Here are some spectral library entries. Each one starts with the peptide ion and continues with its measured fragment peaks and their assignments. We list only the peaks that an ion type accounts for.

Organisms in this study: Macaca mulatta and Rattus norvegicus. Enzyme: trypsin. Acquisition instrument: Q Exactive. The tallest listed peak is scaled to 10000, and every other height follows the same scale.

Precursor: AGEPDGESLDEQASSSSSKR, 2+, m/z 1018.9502
175.118,7583 [y1]
258.107,2615 [b3]
390.245,1738 [y3]
399.147,4593 [int(GEPD)]
651.336,3255 [y6]
656.251,3051 [b7]
738.373,6626 [y7]
784.355,1892 [y15(2+)]
809.405,5085 [y8]
881.898,3485 [y17-NH3(2+)]
890.401,2927 [y17(2+)]
937.464,4159 [y9]
938.465,4646 [y9+i]
946.414,1908 [y18-NH3(2+)]
971.387,2031 [b10]
1010.445,3458 [p-NH3(2+)]
1049.492,1746 [y10-NH3]
1066.508,6325 [y10]
1067.510,6674 [y10+i]
1181.540,6140 [y11]
1182.540,7398 [y11+i]
1294.618,2257 [y12]
1381.648,5939 [y13]
1382.657,10000 [y13+i]
Chance of being right: 0.99